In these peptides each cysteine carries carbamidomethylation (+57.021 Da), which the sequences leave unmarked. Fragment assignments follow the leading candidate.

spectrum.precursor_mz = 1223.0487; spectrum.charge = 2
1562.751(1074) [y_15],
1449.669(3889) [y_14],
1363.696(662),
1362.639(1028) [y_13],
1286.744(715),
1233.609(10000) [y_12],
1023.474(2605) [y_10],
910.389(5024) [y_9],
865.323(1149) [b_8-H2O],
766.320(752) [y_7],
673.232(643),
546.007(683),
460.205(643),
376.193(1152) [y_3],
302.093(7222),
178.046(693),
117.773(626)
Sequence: YDATDSETLSEPLLGSSSTDNSR
Posterior probability: 0.90
Mods: none | Elemental formula: C99H157N27O45 | Measured neutral mass: 2444.083 Da | Order taken from the database: Y1-T8, P12-L13, G15-S16, S17-D20, N21-R23

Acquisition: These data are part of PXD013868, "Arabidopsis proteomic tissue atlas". The sample was prepared from Arabidopsis thaliana. Recorded for this sample: strain: Columbia-0; genotype: wild type. Digest: trypsin. Recorded with HCD fragmentation (instrument: Q Exactive HF).